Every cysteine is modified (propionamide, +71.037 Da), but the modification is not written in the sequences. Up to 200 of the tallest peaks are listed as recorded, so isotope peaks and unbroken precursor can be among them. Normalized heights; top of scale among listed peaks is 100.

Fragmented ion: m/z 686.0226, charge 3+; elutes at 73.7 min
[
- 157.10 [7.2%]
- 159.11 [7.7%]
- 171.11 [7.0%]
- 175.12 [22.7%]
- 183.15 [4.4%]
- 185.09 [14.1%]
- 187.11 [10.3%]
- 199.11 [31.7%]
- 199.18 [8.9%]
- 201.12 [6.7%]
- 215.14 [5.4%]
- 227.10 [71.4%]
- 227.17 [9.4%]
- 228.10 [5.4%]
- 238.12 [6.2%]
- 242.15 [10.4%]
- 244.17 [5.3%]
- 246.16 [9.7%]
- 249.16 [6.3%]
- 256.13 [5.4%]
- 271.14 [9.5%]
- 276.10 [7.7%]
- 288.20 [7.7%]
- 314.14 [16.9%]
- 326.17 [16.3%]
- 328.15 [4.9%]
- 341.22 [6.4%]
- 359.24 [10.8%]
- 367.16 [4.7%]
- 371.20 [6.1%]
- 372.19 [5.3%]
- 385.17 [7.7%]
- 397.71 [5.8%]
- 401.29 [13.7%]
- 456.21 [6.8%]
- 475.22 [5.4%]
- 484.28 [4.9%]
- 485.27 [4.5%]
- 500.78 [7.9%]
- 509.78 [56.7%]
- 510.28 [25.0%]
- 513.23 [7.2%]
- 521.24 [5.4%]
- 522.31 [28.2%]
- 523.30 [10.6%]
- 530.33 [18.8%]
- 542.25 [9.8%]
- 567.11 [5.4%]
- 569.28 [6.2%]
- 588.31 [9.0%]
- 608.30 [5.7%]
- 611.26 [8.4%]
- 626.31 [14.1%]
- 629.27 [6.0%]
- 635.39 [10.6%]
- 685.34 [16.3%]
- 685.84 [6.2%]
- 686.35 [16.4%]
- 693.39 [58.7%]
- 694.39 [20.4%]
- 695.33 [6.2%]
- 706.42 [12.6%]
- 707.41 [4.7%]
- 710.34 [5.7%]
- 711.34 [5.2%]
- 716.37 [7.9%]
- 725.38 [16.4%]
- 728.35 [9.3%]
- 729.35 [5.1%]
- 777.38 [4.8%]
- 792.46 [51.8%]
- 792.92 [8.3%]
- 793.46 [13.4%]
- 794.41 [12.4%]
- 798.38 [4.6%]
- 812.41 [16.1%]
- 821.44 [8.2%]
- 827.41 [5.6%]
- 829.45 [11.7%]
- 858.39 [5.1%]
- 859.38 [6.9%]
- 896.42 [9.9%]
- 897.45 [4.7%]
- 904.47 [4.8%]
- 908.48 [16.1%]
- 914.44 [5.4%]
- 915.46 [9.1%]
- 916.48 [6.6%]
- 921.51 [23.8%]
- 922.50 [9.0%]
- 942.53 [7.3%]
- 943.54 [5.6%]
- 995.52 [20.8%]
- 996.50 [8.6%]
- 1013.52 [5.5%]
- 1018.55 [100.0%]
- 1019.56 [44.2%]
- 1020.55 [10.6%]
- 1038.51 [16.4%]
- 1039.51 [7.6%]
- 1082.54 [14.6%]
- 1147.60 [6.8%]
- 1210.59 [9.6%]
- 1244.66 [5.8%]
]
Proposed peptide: GPTEQLVSPEPEVYEILR
Probability correct: 99%
Alternative assignments: n/a
PTMs: none | Theoretical neutral mass: 2055.0524 Da | Intensity explained: 62% | Backbone bonds with an ion: 15 of 17 | Protein: Protein phosphatase 1B (PPM1B, O62830) | Position in protein: 214-231 | Organism: Bos taurus | Neutral mass: 2055.046 Da | Order not shown by the fragments: G1-T3
Assignments: 175.12: y(1), 288.20: y(2), 401.29: y(3), 530.33: y(4), 693.39: y(5), 792.46: y(6), 921.51: y(7), 1018.55: y(8), 509.78: y(8)²⁺, 1147.60: y(9), 1244.66: y(10), 256.13: b(3), 385.17: b(4), 513.23: b(5), 626.31: b(6), 725.38: b(7), 812.41: b(8), 1038.51: b(10), 904.47: y(7)-NH3, 500.78: y(8)-H2O²⁺, 238.12: b(3)-H2O, 367.16: b(4)-H2O, 608.30: b(6)-H2O, 794.41: b(8)-H2O, 157.10: int(SP-CO), 159.11: int(VS-CO), 171.11: int(PT-CO), 185.09: int(SP), 187.11: int(VS), 199.11: int(PT), 227.10: int(PE), 242.15: int(QL), 314.14: int(SPE), 326.17: int(PEV), 328.15: int(PTE), 341.22: int(QLV), 456.21: int(PTEQ), 228.10: int(PE) M+1, 510.28: y(8)²⁺ M+1, 694.39: y(5) M+1, 793.46: y(6) M+1, 1019.56: y(8) M+1, 1020.55: y(8) M+2, 1039.51: b(10) M+1
Probable co-eluting peptide: ILTATVDNANVLLQIDNAR (3+, m/z 685.38): 227.17: b(2), 246.16: y(2), 588.31: y(5), 716.37: y(6), 829.45: y(7), 942.53: y(8), 1013.52: b(10)

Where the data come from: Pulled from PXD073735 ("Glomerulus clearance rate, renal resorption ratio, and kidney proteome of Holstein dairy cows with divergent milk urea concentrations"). Taxon: Bos taurus. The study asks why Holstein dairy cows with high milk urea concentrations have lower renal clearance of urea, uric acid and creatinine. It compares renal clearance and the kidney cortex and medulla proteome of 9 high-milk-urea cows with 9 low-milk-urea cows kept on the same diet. Sample conditions: strain: German Holstein; material: kidney cortex and medulla; medium: total mixed ration, 15% crude protein. Enzymatic digestion was performed using trypsin. The mass spectrometer was Q Exactive HF.